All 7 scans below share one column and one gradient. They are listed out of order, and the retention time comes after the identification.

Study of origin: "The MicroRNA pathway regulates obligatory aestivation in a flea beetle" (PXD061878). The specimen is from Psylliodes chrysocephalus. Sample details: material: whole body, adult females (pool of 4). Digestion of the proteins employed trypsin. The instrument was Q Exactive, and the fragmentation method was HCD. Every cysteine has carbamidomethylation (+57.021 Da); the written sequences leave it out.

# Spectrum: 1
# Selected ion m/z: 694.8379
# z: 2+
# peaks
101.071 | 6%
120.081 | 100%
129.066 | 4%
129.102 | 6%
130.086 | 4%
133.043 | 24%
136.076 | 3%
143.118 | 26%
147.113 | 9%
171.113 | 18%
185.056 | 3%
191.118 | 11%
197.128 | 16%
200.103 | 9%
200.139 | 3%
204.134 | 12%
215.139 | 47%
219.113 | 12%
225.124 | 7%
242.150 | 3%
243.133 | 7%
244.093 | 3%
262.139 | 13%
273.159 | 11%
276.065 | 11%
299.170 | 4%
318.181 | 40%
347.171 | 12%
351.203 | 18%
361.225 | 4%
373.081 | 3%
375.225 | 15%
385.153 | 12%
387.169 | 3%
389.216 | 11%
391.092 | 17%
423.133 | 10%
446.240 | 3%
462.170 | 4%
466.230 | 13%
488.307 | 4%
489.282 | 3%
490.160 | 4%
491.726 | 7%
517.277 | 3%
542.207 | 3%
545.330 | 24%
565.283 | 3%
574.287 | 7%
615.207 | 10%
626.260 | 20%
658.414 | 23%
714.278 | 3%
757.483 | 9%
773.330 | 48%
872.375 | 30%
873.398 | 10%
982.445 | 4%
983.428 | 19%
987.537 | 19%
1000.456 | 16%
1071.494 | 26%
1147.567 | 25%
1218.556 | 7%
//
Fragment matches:
147.113  y1 +K
204.134  y2 +G
351.203  y3 +F
466.230  y4 +D
626.260  y5 +C
773.330  y6 +F
387.169  y6++
1000.456  y8 +QV
1071.494  y9 +A
1218.556  y10 +F
171.113  b2 +GL
318.181  b3 +F
389.216  b4 +A
517.277  b5 +Q
129.102  y1-H2O
130.086  y1-NH3
982.445  y8-H2O
983.428  y8-NH3
491.726  y8-H2O++
143.118  a2
361.225  a4
489.282  a5
191.118  internal-FA-CO
200.103  internal-AQ
219.113  internal-FA
276.065  internal-CD
299.170  internal-AQV
347.171  internal-FAQ
423.133  internal-FCD
446.240  internal-FAQV
101.071  immonium Q
120.081  immonium F
133.043  immonium C(cam)
Peptide: GLFAQVFCDFGK (firm, 99%)
Probably mixed in: EICDDVLGLLDK, charge 2, m/z 695.35; its peaks: b2 243.133, y2 262.139, y3 375.225, y4 488.307, y5 545.330, y6 658.414, y7 757.483, y9 987.537, y10 1147.567
Elution time: 71.9 minutes

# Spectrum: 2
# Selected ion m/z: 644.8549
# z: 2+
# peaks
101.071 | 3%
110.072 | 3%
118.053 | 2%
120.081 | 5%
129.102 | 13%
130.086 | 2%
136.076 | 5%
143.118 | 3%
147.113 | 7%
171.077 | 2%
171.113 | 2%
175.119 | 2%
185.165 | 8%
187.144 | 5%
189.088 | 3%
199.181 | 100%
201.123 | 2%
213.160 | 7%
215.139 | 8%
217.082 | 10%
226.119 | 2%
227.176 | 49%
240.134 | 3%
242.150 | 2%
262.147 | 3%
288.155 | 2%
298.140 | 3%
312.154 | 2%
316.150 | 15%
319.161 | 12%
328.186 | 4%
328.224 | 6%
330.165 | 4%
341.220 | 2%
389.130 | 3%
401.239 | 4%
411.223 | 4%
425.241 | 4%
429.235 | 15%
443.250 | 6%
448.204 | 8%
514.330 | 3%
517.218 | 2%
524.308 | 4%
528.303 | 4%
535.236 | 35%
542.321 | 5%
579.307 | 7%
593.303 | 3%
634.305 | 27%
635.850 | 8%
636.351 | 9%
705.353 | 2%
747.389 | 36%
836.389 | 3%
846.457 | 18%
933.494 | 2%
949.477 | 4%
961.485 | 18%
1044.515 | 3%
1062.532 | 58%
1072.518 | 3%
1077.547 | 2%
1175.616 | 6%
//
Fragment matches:
147.113  y1 +K
319.161  y3 +GD
448.204  y4 +E
535.236  y5 +S
634.305  y6 +V
747.389  y7 +L
846.457  y8 +V
961.485  y9 +D
1062.532  y10 +T
1175.616  y11 +L
227.176  b2 +LL
328.224  b3 +T
443.250  b4 +D
542.321  b5 +V
129.102  y1-H2O
130.086  y1-NH3
1044.515  y10-H2O
579.307  y11-H2O++
425.241  b4-H2O
524.308  b5-H2O
199.181  a2
635.850  precursor-H2O++
185.165  internal-VL-CO
187.144  internal-LT-CO
189.088  internal-TD-CO
213.160  internal-VL
215.139  internal-LT
217.082  internal-TD
298.140  internal-TDV-H2O
312.154  internal-LTD-H2O
316.150  internal-TDV
328.186  internal-DVL
330.165  internal-LTD
389.130  internal-SEGD
429.235  internal-LTDV
636.351  precursor-H2O++ iso1
Peptide: LLTDVLVSEGDK (firm, 99%)
Elution time: 50.0 minutes

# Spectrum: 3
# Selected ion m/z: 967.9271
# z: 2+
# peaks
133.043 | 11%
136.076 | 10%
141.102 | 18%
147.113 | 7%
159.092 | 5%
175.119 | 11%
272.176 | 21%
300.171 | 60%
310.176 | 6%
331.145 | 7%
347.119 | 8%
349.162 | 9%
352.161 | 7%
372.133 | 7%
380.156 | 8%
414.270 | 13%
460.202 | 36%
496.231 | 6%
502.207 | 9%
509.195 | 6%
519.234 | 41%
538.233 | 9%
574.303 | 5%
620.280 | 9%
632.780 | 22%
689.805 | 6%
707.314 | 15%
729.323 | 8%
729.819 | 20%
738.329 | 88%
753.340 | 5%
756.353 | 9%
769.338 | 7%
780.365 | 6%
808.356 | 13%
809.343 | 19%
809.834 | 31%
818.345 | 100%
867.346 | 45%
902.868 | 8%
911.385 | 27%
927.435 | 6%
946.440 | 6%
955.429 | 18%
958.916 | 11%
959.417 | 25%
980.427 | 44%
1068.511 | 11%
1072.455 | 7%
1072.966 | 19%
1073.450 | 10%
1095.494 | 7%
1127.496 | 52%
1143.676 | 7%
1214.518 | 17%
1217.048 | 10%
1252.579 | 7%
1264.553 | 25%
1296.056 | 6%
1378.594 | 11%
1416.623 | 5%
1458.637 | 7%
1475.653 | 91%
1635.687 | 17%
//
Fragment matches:
175.119  y1 +R
519.234  y4 +PSC
620.280  y5 +T
707.314  y6 +S
867.346  y7 +C
980.427  y8 +I
1127.496  y9 +F
1264.553  y10 +H
632.780  y10++
1378.594  y11 +N
689.805  y11++
1475.653  y12 +P
738.329  y12++
1635.687  y13 +C
818.345  y13++
911.385  y14++ +W
300.171  b2 +IW
460.202  b3 +C
808.356  b6 +PNH
955.429  b7 +F
1068.511  b8 +I
1416.623  b11 +CST
502.207  y4-NH3
1458.637  y12-NH3
729.323  y12-H2O++
729.819  y12-NH3++
809.343  y13-H2O++
809.834  y13-NH3++
902.868  y14-NH3++
272.176  a2
780.365  a6
927.435  a7
958.916  precursor-H2O++
959.417  precursor-NH3++
347.119  internal-WC
349.162  internal-PNH
372.133  internal-CPN
496.231  internal-PNHF
509.195  internal-CPNH
133.043  immonium C(cam)
159.092  immonium W
Peptide: IWCPNHFICSTPSCR (firm, 99%)
Elution time: 35.1 minutes

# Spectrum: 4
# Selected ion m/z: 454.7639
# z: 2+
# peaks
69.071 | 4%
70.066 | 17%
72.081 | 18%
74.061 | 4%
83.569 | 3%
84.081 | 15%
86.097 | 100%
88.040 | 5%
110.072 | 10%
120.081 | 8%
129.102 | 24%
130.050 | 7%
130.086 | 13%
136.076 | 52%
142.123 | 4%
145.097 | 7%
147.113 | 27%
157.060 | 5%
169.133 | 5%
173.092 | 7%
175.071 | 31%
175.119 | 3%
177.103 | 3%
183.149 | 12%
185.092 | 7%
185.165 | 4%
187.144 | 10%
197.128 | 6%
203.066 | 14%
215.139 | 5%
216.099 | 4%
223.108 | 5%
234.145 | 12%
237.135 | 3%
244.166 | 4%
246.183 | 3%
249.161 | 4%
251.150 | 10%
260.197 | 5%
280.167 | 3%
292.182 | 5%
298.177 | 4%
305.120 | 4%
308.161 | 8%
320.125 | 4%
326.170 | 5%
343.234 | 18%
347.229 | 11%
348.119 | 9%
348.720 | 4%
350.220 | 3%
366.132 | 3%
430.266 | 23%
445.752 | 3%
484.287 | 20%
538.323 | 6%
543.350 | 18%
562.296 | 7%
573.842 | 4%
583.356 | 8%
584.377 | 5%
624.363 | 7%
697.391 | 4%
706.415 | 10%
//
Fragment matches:
147.113  y1 +K
234.145  y2 +S
347.229  y3 +L
484.287  y4 +H
583.356  y5 +V
292.182  y5++
348.720  y6++ +I
326.170  b3 +[Gln->pyro-Glu]-QTI
562.296  b5 +VH
129.102  y1-H2O
130.086  y1-NH3
308.161  b3-H2O
185.092  a2
298.177  a3
350.220  internal-IVH
72.081  immonium V
74.061  immonium T
84.081  immonium K-NH3
86.097  immonium L/I
110.072  immonium H
Peptide: [Gln->pyro-Glu]-QTIVHLSK (firm, 99%)
Probably mixed in: DSYLSPVK, charge 2, m/z 454.74; its peaks: b2 203.066, y2 246.183, y3 343.234, b3 366.132, y4 430.266, y5 543.350, y6 706.415
Elution time: 27.1 minutes

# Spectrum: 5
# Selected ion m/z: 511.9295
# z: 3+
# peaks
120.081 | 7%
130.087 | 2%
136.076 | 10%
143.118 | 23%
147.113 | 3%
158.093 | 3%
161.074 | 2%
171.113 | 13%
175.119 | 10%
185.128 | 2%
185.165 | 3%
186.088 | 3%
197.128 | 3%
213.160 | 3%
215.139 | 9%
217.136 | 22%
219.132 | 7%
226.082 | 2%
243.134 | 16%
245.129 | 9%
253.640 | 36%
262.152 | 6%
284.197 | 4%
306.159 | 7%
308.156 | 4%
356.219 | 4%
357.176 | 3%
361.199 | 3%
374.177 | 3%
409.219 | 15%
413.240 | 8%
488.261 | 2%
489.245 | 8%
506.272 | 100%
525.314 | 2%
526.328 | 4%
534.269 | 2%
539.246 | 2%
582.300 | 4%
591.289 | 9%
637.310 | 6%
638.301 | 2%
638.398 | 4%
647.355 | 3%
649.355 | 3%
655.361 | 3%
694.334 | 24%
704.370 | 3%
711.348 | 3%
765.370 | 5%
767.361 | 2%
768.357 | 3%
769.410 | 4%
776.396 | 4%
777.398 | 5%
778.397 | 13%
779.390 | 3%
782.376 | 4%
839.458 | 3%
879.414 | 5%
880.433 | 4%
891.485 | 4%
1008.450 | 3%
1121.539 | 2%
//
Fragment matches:
175.119  y1 +R
262.152  y2 +S
409.219  y3 +F
506.272  y4 +P
253.640  y4++
637.310  y5 +M
694.334  y6 +G
765.370  y7 +A
879.414  y8 +N
1008.450  y9 +E
1121.539  y10 +L
171.113  b2 +AV
284.197  b3 +I
413.240  b4 +E
526.328  b5 +L
655.361  b6 +E
769.410  b7 +N
158.093  y1-NH3
488.261  y4-H2O
489.245  y4-NH3
880.433  b9-NH3
143.118  a2
185.165  internal-VI-CO
186.088  internal-NA
213.160  internal-VI
215.139  internal-IE-CO
243.134  internal-IE
245.129  internal-PF
356.219  internal-IEL
357.176  internal-LEN
120.081  immonium F
Peptide: AVIELENAGMPFSR (firm, 99%)
Probably mixed in: MLELLDMR, charge 2, m/z 510.77; its peaks: y2 306.159, b3 374.177, y4 534.269, y5 647.355, y6 776.396
Elution time: 57.2 minutes

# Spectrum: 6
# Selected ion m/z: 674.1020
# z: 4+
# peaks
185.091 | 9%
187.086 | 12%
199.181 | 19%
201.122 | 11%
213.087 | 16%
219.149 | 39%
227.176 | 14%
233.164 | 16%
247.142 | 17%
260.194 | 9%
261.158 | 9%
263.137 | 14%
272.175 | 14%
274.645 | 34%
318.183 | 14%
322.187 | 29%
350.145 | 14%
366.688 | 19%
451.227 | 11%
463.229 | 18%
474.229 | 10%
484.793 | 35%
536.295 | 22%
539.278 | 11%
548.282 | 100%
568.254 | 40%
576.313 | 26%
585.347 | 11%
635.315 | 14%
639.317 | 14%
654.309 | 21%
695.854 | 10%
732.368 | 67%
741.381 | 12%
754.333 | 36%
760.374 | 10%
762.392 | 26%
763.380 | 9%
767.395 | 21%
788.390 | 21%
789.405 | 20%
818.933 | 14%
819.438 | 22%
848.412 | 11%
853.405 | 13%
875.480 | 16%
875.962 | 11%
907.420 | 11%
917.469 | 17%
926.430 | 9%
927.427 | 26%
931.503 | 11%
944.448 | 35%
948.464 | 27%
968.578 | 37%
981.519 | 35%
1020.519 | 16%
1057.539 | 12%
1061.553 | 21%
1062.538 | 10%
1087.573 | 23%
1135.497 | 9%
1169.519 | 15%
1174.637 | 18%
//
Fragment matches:
322.187  y2 +FR
451.227  y3 +E
548.282  y4 +P
274.645  y4++
635.315  y5 +S
732.368  y6 +P
366.688  y6++
944.448  y8 +PD
1057.539  y9 +L
760.374  y13++
247.142  b2 +VF
948.464  b8
1061.553  b9 +I
1174.637  b10 +I
762.392  b13++ +PDH
818.933  b14++ +I
875.480  b15++ +L
981.519  b17++ +PD
926.430  y8-H2O
927.427  y8-NH3
219.149  a2
185.091  internal-PS
199.181  internal-II-CO
201.122  internal-SL
213.087  internal-PD
227.176  internal-II
350.145  internal-PDH
463.229  internal-IPDH
576.313  internal-PDHIL
819.438  b14++ iso1
Peptide: VFESLDKEIIPDHILPDPSPEFR (firm, 99%)
Elution time: 68.2 minutes

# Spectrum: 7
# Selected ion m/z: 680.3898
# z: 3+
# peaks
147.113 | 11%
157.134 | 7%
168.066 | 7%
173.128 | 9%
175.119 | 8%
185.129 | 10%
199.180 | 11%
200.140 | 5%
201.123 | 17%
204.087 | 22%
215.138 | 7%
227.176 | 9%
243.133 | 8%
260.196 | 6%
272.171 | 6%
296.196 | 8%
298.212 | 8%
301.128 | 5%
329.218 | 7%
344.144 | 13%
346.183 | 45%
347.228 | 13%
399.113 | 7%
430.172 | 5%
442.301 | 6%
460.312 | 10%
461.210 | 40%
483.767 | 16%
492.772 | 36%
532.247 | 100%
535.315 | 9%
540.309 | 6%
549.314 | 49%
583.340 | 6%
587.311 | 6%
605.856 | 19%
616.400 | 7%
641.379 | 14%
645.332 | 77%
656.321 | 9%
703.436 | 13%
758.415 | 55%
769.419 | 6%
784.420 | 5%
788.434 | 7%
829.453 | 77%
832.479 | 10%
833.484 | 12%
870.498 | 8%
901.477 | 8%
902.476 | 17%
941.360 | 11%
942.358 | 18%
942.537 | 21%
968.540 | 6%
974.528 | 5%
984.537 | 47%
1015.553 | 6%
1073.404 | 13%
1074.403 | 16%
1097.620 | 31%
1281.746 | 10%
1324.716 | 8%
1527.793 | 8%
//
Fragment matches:
175.119  y1 +R
346.183  y3 +NG
461.210  y4 +D
532.247  y5 +A
645.332  y6 +L
758.415  y7 +L
829.453  y8 +A
942.537  y9 +L
201.123  b2 +IS
442.301  b4 +LK
870.498  b8
984.537  b9 +N
492.772  b9++
1097.620  b10 +L
549.314  b10++
605.856  b11++ +L
1281.746  b12 +A
641.379  b12++
296.196  b3-H2O
483.767  b9-H2O++
540.309  b10-H2O++
173.128  a2
157.134  internal-LA-CO
185.129  internal-LA
199.180  internal-LL-CO
227.176  internal-LL
298.212  internal-LLA
329.218  internal-SLK
656.321  internal-PETTNL
Peptide: ISLKPETTNLLALLADNGR (firm, 99%)
Elution time: 70.1 minutes